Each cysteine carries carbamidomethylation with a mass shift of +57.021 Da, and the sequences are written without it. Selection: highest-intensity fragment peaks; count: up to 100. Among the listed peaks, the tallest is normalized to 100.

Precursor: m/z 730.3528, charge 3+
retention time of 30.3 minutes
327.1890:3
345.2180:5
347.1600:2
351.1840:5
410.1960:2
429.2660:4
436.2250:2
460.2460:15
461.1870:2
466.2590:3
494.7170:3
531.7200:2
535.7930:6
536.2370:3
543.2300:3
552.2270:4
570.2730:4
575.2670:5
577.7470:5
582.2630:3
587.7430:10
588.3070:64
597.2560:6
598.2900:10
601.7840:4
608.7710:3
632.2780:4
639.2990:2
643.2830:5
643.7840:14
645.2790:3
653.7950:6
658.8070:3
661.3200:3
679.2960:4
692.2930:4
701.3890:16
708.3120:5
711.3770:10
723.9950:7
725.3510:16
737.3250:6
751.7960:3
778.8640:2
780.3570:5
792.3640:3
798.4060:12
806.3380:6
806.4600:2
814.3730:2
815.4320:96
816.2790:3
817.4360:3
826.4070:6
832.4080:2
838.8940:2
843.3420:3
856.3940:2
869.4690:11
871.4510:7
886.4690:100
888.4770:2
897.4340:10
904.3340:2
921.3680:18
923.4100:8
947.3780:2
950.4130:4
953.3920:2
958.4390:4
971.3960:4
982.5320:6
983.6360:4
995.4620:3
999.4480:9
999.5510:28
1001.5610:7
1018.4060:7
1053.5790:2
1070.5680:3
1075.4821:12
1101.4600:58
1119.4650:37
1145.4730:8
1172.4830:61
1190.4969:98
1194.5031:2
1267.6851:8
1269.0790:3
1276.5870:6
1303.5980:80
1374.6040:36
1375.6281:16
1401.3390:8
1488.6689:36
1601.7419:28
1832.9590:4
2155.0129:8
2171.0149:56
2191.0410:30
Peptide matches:
* DGGEPHVNDPTALANIQDAVR [99%]
Modified residues: none | Molecular formula: C91H145N29O34 | Calculated mass: 2188.0509 Da | Mass error: -6.5 ppm | Share of listed intensity explained: 68% | Backbone bonds with an ion: 13 of 20 | Source protein: Glutamate synthase [NADH] (PDIGIT_LOCUS4190, A0A9W4UBD5) | Residues: 867-887 | Observed mass: 2188.037 Da
Annotation:
- y3, 345.2180
- y4, 460.2460
- b9++, 461.1870
- y10++, 535.7930
- y5, 588.3070
- b13-H2O++, 643.2830
- b13-NH3++, 643.7840
- b14-NH3++, 679.2960
- b7, 692.2930
- y6, 701.3890
- b16-H2O++, 792.3640
- y7-NH3, 798.4060
- b8, 806.3380
- y7, 815.4320
- b17-H2O++, 856.3940
- y8, 886.4690
- b9-NH3, 904.3340
- b9, 921.3680
- b19++, 958.4390
- y9-NH3, 982.5320
- b20-NH3++, 999.4480
- y9, 999.5510
- b10, 1018.4060
- y10-NH3, 1053.5790
- y10, 1070.5680
- b11-H2O, 1101.4600
- b11, 1119.4650
- b12-H2O, 1172.4830
- b12, 1190.4969
- b13, 1303.5980
- b14, 1374.6040
- b15, 1488.6689
- b16, 1601.7419

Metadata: This one is from Periconia digitata. Sample details: strain: Y3 (CNCM I-4278); material: mycelium. Enzyme used for proteolysis: trypsin. Spectra were acquired on timsTOF Pro.